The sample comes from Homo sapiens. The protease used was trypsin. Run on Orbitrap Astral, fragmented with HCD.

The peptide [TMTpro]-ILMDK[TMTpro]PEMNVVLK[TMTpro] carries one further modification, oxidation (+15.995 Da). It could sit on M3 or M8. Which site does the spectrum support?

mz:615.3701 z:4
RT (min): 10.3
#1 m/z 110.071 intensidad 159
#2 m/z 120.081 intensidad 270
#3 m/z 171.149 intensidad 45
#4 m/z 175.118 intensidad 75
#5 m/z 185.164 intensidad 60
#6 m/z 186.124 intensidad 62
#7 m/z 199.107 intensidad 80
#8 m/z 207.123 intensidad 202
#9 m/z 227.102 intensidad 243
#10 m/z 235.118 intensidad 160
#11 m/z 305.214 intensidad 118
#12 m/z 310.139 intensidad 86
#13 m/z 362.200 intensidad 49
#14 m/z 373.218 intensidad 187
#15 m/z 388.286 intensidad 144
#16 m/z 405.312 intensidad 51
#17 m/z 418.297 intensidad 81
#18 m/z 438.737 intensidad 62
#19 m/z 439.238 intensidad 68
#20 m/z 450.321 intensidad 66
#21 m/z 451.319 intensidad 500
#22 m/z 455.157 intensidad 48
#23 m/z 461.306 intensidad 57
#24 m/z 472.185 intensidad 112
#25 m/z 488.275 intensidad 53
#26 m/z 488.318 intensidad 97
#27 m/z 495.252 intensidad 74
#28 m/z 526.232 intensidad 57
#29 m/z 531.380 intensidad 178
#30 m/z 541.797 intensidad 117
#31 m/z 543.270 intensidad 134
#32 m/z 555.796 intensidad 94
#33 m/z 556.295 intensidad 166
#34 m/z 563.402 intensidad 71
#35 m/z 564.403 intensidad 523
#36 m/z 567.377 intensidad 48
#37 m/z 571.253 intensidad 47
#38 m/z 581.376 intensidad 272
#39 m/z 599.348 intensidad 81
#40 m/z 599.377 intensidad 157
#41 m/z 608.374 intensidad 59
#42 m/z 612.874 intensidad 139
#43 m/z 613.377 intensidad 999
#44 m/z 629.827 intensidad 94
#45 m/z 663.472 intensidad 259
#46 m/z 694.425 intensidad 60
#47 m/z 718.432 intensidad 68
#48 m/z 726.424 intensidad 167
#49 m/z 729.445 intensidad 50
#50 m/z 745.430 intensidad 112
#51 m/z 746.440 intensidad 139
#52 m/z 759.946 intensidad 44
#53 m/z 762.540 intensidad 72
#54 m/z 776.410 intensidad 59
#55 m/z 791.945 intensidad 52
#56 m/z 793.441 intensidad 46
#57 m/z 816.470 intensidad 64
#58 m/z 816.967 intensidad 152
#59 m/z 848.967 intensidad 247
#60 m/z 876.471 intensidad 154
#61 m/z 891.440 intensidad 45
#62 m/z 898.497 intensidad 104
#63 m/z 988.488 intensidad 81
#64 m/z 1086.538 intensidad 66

site: M3 | peptide: [TMTpro]-ILM[Oxidation]DK[TMTpro]PEMNVVLK[TMTpro]. Take b5^2 at 613.377, b7^2 at 726.424 and b4 at 793.441: this evidence fits M3 and not M8.

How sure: confident
Fragment ions:
y1 451.319
y2 564.403
y3 663.472
y4 762.540
b1 418.297
b2 531.380
b4 793.441
b5^2 613.377
b7^2 726.424
b8^2 791.945
b9^2 848.967
b10^2 898.497
b4-64 729.445
int. PEMN 472.185
int. PEMNV 571.253
whole tag 305.214
Apparently also in the isolation window: [TMTpro]-GVFHMPHFIPPDC[Carbamidomethyl]QSLLR, charge 4, m/z 614.57; its peaks: y1 175.118, b2 461.306, y4 488.318, b3 608.374, b4 745.430, y6 776.410, b5 876.471, y8 988.488